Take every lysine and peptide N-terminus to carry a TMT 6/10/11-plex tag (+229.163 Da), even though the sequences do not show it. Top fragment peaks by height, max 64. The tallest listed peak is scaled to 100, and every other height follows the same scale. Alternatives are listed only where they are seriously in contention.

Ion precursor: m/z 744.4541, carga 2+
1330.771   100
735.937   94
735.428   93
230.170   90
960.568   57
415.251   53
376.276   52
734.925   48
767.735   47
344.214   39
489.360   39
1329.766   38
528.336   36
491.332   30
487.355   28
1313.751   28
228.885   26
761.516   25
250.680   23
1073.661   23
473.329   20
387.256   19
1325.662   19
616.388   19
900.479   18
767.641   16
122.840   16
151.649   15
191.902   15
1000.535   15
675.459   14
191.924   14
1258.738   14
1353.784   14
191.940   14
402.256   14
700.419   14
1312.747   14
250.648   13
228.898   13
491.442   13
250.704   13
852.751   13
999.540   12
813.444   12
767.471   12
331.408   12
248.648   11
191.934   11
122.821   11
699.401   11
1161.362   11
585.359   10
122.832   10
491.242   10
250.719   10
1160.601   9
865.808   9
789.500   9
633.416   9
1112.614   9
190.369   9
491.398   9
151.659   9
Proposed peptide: NAIGNNSVLK
Chance of being right: 99%
Modifications: only the fixed ones
Calculated mass: 1486.8873 Da
Error: +4.2 ppm
Explained intensity: 40%
Bonds covered: 9 of 9
Protein match: Primosomal protein DnaI (dnaI, A0A7Y7QGB8)
Taxon: Lacticaseibacillus rhamnosus
Residues whose order the peaks leave open: none
Annotated peaks: {"230.170": "whole tag", "344.214": "b1+", "376.276": "y1+", "387.256": "a2+", "415.251": "b2+", "489.360": "y2+", "528.336": "b3+", "585.359": "b4+", "675.459": "y4+", "699.401": "b5+", "735.937": "precursor-NH3++", "789.500": "y5+", "813.444": "b6+", "900.479": "b7+", "960.568": "y7+", "999.540": "b8+", "1000.535": "b8+ isotope", "1073.661": "y8+", "1112.614": "b9+"}

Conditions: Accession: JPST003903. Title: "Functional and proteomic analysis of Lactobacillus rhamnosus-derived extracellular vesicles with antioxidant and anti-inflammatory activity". The sample was prepared from Lacticaseibacillus rhamnosus. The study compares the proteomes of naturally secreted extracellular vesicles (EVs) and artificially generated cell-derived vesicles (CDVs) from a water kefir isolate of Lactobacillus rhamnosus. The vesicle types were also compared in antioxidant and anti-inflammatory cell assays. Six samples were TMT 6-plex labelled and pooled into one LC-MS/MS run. Sample conditions: strain: BS-Pro-8 (KCTC 15876BP); material: bacterial vesicles (extracellular vesicles and cell-derived vesicles, pooled); method: TMT 6-plex, nano-LC C18, Orbitrap Exploris 480; tmt channels: extracellular vesicles and cell-derived vesicles. The protein sample was treated with trypsin for digestion. Fragmentation technique: HCD.